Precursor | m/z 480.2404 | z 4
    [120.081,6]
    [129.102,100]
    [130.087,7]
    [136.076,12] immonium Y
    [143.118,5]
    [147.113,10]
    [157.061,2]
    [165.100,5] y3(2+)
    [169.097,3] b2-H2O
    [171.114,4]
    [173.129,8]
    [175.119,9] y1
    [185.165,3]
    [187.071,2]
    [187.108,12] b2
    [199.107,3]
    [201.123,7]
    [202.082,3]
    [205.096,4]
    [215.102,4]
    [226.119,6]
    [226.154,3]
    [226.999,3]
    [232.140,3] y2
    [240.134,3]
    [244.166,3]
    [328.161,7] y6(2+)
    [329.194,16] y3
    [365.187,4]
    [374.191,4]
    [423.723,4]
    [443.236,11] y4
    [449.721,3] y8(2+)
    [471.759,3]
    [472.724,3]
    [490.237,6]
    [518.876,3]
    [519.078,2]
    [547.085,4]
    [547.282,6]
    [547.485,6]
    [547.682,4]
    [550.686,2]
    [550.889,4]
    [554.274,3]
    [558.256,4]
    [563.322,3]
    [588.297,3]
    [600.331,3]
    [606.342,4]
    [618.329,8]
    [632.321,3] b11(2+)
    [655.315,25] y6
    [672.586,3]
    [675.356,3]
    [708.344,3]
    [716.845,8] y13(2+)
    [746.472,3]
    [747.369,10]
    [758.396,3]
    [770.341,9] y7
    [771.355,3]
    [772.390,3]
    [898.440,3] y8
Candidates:
#1 VSNK[+57.0215]GLNSYKDPDNPGR (50%)
#2 [+57.0215]-VSNKGLNSYKDPDNPGR (15%)
Positional isomers that this scan does not fully resolve.
Precursor neutral mass: 1916.932 Da

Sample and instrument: organism=Homo sapiens. Digestion protease: trypsin. Fragmentation: HCD; instrument: Orbitrap Exploris 480.